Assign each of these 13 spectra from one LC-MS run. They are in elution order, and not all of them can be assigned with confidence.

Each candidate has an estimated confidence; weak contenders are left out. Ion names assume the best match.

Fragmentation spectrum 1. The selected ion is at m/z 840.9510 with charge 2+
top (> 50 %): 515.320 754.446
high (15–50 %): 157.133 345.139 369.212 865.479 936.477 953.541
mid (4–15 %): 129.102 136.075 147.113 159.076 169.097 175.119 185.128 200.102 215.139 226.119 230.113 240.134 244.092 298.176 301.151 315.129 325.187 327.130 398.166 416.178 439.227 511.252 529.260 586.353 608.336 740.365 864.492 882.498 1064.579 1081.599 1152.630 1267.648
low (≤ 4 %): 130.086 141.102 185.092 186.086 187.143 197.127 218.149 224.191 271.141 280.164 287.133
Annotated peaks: [(147.113, "y1"), (218.149, "y2"), (515.320, "y5"), (586.353, "y6"), (754.446, "y8"), (882.498, "y9"), (953.541, "y10"), (1081.599, "y11"), (1152.630, "y12"), (1267.648, "y13"), (185.128, "b2"), (529.260, "b6"), (129.102, "y1-H2O"), (130.086, "y1-NH3"), (864.492, "y9-H2O"), (865.479, "y9-NH3"), (1064.579, "y11-NH3"), (740.365, "y16-NH3++"), (325.187, "b4-H2O"), (511.252, "b6-H2O"), (157.133, "a2"), (141.102, "internal PA-CO"), (159.076, "internal TG"), (169.097, "internal PA"), (185.092, "internal PS"), (187.143, "internal LT-CO"), (197.127, "internal LT-H2O"), (200.102, "internal AQ"), (215.139, "internal LT"), (226.119, "internal QP"), (230.113, "internal TGA"), (240.134, "internal PAA"), (244.092, "internal GAD"), (271.141, "internal AQA"), (280.164, "internal PSL-H2O"), (298.176, "internal PSL"), (315.129, "internal DAQ"), (345.139, "internal TGAD"), (369.212, "internal APSL")]
Likeliest peptide: ALTGADAQAQPAAPSLAK, near certain
Matched intensity: 86% | Precursor neutral mass: 1679.887 Da

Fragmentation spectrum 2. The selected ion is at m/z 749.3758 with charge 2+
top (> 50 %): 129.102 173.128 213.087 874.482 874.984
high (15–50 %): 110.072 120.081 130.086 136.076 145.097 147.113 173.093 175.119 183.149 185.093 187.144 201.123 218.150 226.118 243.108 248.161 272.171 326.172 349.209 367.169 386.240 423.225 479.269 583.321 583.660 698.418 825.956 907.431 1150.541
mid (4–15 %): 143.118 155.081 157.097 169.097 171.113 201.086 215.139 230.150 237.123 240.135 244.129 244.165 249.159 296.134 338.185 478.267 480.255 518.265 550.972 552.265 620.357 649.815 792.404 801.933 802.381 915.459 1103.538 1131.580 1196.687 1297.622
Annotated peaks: [(147.113, "y1"), (218.150, "y2"), (1131.580, "y11"), (296.134, "b3"), (367.169, "b4"), (480.255, "b5"), (129.102, "y1-H2O"), (130.086, "y1-NH3"), (201.123, "y2-NH3"), (110.072, "imm H")]
Likeliest peptide: SAHALELAAAEESAK, very likely
Matched intensity: 21% | Precursor neutral mass: 1496.737 Da

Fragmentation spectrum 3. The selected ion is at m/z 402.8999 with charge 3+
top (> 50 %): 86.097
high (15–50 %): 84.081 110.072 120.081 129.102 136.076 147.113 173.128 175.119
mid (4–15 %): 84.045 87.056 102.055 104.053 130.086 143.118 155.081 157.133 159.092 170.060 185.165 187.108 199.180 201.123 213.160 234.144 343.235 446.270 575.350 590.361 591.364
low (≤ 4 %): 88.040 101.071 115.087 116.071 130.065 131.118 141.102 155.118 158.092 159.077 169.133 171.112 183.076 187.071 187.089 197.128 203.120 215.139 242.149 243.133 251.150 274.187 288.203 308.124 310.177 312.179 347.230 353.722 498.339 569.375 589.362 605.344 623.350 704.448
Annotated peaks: [(147.113, "y1"), (623.350, "y5"), (312.179, "y5++"), (201.123, "b2"), (129.102, "y1-H2O"), (130.086, "y1-NH3"), (605.344, "y5-H2O"), (173.128, "a2"), (84.045, "imm E-H2O"), (84.081, "imm K-NH3"), (86.097, "imm L/I"), (101.071, "imm Q"), (102.055, "imm E"), (110.072, "imm H")]
Likeliest peptide: SLLQAAPEHLK, likely
Precursor neutral mass: 1205.678 Da

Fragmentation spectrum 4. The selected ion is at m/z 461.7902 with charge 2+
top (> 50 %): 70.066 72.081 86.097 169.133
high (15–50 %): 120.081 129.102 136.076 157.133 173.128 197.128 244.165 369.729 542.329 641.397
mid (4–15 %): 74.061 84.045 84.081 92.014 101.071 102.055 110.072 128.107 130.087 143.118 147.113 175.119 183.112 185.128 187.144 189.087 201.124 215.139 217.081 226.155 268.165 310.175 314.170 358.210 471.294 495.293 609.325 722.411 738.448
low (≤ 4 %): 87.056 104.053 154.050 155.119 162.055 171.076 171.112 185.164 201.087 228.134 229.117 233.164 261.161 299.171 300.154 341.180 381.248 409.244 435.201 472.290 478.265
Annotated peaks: [(147.113, "y1"), (244.165, "y2"), (358.210, "y3"), (471.294, "y4"), (542.329, "y5"), (641.397, "y6"), (738.448, "y7"), (369.729, "y7++"), (185.128, "b2"), (381.248, "b4"), (129.102, "y1-H2O"), (130.087, "y1-NH3"), (226.155, "y2-H2O"), (341.180, "y3-NH3"), (157.133, "a2"), (143.118, "internal VA-CO"), (169.133, "internal PV-CO"), (171.112, "internal VA"), (197.128, "internal PV"), (228.134, "internal LN"), (268.165, "internal PVA"), (299.171, "internal ALN"), (495.293, "internal PVALN"), (70.066, "imm P"), (72.081, "imm V"), (84.081, "imm K-NH3"), (86.097, "imm L/I"), (87.056, "imm N")]
Likeliest peptide: ALPVALNPK, near certain
Matched intensity: 73% | Precursor neutral mass: 921.566 Da

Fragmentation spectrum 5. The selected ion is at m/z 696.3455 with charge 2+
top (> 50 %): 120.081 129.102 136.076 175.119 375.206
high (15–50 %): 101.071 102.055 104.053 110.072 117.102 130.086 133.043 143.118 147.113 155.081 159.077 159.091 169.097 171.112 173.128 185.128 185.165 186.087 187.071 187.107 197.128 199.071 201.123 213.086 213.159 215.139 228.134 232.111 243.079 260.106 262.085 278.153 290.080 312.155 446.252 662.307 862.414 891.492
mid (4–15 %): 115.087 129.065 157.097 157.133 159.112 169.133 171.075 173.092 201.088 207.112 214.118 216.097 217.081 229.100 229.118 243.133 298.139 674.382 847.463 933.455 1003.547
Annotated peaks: [(147.113, "y1"), (278.153, "y2"), (375.206, "y3"), (1003.547, "y9"), (260.106, "b2"), (129.102, "y1-H2O"), (130.086, "y1-NH3"), (232.111, "a2"), (102.055, "imm E"), (104.053, "imm M"), (133.043, "imm C(cam)")]
Likeliest peptide: VC[+57.0215]EESIVTVPMK, very likely
Matched intensity: 26% | Precursor neutral mass: 1390.676 Da

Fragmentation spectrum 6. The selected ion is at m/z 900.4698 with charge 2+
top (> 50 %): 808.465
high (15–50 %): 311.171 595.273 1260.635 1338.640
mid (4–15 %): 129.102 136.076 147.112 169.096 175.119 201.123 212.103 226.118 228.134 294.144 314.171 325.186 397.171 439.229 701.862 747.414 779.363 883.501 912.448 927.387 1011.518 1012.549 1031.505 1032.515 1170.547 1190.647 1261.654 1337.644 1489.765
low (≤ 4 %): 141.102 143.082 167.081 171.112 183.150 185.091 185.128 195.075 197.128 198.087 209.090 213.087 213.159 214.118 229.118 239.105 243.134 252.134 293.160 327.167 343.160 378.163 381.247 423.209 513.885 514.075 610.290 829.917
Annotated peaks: [(175.119, "y1"), (808.465, "y8"), (1190.647, "y12"), (701.862, "y14++"), (1489.765, "y15"), (143.082, "b2"), (214.118, "b3"), (311.171, "b4"), (610.290, "b7"), (293.160, "b4-H2O"), (226.118, "internal PAG"), (327.167, "internal AAPS"), (397.171, "internal PSPD"), (595.273, "internal PDGPLD")]
Likeliest peptide: AAAPSPDGPLDPPAGTPLR, very likely
Matched intensity: 43% | Precursor neutral mass: 1798.925 Da

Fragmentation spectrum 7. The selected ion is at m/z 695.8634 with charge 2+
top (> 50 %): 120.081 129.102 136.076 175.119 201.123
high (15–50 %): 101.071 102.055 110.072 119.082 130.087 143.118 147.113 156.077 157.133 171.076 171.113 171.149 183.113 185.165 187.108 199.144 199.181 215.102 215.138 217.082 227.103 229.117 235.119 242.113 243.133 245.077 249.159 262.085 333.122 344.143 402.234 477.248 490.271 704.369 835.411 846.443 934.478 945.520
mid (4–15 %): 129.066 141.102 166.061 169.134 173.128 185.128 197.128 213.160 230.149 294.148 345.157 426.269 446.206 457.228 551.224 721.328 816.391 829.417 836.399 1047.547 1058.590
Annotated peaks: [(147.113, "y1"), (477.248, "y4"), (846.443, "y7"), (945.520, "y8"), (262.085, "b2"), (333.122, "b3"), (446.206, "b4"), (129.102, "y1-H2O"), (130.087, "y1-NH3"), (829.417, "y7-NH3"), (101.071, "imm Q")]
Likeliest peptide: TC[+57.0215]ALVQQIC[+57.0215]AVK, very likely
Matched intensity: 19% | Precursor neutral mass: 1389.712 Da

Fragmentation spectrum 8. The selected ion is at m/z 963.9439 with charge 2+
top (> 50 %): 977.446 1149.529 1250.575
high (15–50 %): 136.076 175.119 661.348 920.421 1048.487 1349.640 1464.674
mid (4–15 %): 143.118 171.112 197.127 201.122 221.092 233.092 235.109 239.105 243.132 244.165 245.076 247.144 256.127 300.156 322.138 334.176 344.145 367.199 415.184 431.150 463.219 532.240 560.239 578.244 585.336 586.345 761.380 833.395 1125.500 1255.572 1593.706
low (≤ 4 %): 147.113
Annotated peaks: [(175.119, "y1"), (661.348, "y5"), (833.395, "y7"), (920.421, "y8"), (977.446, "y9"), (1048.487, "y10"), (1149.529, "y11"), (1250.575, "y12"), (1349.640, "y13"), (1464.674, "y14"), (1593.706, "y15"), (221.092, "b2"), (334.176, "b3"), (463.219, "b4"), (578.244, "b5"), (560.239, "b5-H2O"), (143.118, "internal GI-CO"), (171.112, "internal GI"), (201.122, "internal VT"), (243.132, "internal IE"), (245.076, "internal ED"), (300.156, "internal GIE"), (344.145, "internal EDV"), (415.184, "internal GIED"), (136.076, "imm Y")]
Likeliest peptide: YGIEDVTTAGSGDMQQVR, near certain
Matched intensity: 85% | Precursor neutral mass: 1925.873 Da

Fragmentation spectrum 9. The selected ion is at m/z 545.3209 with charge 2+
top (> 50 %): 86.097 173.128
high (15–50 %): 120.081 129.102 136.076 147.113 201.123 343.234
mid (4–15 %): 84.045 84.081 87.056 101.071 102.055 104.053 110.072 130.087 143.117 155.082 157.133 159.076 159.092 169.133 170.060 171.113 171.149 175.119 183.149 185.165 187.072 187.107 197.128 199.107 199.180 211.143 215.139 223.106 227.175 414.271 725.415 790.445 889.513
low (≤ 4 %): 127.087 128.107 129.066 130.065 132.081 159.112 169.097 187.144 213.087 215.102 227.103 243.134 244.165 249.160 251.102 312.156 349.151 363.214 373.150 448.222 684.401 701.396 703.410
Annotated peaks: [(147.113, "y1"), (343.234, "y3"), (703.410, "y6"), (790.445, "y7"), (889.513, "y8"), (201.123, "b2"), (129.102, "y1-H2O"), (130.087, "y1-NH3"), (173.128, "a2"), (159.112, "internal VS-CO"), (169.097, "internal VS-H2O"), (169.133, "internal VP-CO"), (187.107, "internal VS"), (197.128, "internal VP"), (349.151, "internal SFN"), (448.222, "internal VSFN"), (84.081, "imm K-NH3"), (86.097, "imm L/I"), (87.056, "imm N"), (120.081, "imm F")]
Likeliest peptide: SLVSFNVPVK, near certain
Matched intensity: 59% | Precursor neutral mass: 1088.627 Da

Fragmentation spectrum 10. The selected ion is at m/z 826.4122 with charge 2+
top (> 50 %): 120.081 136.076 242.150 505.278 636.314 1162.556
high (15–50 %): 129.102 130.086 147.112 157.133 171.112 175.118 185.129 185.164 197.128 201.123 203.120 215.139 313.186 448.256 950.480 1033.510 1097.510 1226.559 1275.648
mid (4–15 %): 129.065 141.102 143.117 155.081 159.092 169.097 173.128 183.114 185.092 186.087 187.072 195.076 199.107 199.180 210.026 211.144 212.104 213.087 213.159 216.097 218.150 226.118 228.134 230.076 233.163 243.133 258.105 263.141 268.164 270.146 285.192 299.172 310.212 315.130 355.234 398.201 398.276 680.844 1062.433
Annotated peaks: [(147.112, "y1"), (448.256, "y4"), (505.278, "y5"), (636.314, "y6"), (950.480, "y9"), (1097.510, "y10"), (1226.559, "y11"), (129.065, "b2"), (242.150, "b3"), (313.186, "b4"), (129.102, "y1-H2O"), (130.086, "y1-NH3"), (1033.510, "y10-CH4SO"), (1162.556, "y11-CH4SO"), (1275.648, "y12-CH4SO"), (285.192, "a4"), (212.104, "internal GPG"), (355.234, "internal GLAL"), (120.081, "imm F")]
Likeliest peptide: AGLALEM[+15.9949]SQVMGPGFK, near certain
Matched intensity: 53% | Precursor neutral mass: 1650.810 Da

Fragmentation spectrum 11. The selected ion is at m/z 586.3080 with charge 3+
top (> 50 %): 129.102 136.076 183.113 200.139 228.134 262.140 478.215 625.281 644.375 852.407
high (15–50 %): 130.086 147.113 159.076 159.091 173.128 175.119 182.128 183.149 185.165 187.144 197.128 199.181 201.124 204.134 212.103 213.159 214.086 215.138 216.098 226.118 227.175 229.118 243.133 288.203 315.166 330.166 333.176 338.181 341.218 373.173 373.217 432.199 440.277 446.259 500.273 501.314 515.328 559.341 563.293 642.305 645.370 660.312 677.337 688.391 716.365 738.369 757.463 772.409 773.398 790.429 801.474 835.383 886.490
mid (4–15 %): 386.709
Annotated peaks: [(175.119, "y1"), (288.203, "y2"), (515.328, "y4"), (644.375, "y5"), (757.463, "y6"), (886.490, "y7"), (213.159, "b2"), (341.218, "b3"), (185.165, "a2")]
Likeliest peptide: VLQDEASQELEQVLR, very likely
Matched intensity: 13% | Precursor neutral mass: 1755.902 Da
Likely interfering peptide: QVPHGGTLINLFSEDK (3+, m/z 585.64): y1 147.113, b2 228.134, y2 262.140, y4 478.215, y5 625.281, b7 677.337, y6 738.369, y7 852.407

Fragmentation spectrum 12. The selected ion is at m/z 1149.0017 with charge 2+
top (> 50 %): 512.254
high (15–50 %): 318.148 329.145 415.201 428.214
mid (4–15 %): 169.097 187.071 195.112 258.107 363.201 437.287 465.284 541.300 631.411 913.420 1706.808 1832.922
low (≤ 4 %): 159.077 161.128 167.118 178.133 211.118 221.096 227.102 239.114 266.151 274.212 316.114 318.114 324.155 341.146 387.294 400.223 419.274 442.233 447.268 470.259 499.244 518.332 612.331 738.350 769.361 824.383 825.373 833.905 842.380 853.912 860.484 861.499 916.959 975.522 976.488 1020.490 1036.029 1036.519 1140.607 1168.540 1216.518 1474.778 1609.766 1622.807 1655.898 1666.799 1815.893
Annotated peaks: [(221.096, "y2"), (318.148, "y3"), (415.201, "y4"), (512.254, "y5"), (738.350, "y7"), (187.071, "b2"), (258.107, "b3"), (329.145, "b4"), (428.214, "b5"), (541.300, "b6"), (612.331, "b7"), (842.380, "b9"), (913.420, "b10"), (1216.518, "b13"), (824.383, "b9-H2O"), (159.077, "a2"), (167.118, "internal PP-CO"), (169.097, "internal PA"), (195.112, "internal PP"), (227.102, "internal EP"), (266.151, "internal PPA"), (318.114, "internal DAM"), (324.155, "internal PEP"), (363.201, "internal PPPA")]
Likeliest peptide: DAAAVIADDAMGDVDEPEPPPAM, near certain
Matched intensity: 71% | Precursor neutral mass: 2295.989 Da

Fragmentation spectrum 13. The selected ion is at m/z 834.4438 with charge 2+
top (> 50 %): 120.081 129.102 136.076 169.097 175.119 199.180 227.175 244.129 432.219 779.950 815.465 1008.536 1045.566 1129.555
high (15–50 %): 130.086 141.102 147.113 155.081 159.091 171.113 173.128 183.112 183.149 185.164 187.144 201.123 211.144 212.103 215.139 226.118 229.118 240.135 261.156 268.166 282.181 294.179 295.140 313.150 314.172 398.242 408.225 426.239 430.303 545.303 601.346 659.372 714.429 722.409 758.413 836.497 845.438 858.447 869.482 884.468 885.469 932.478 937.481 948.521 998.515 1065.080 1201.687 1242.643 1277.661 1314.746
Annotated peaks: [(147.113, "y1"), (430.303, "y4"), (722.409, "y6"), (869.482, "y7"), (998.515, "y8"), (1129.555, "y9"), (1242.643, "y10"), (201.123, "b2"), (426.239, "b5"), (129.102, "y1-H2O"), (130.086, "y1-NH3"), (183.112, "b2-H2O"), (240.135, "b3-H2O"), (408.225, "b5-H2O"), (173.128, "a2"), (398.242, "a5"), (226.118, "internal GPA"), (282.181, "internal PAL"), (313.150, "internal SGPA"), (120.081, "imm F"), (136.076, "imm Y")]
Likeliest peptide: LSGPALMEFYEGLIK, near certain
Matched intensity: 35% | Precursor neutral mass: 1666.873 Da

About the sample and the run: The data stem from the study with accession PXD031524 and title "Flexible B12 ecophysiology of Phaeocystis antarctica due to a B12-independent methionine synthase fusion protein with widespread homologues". Sampled organism(s): Phaeocystis antarctica. The sample was digested using trypsin. Run on Q Exactive.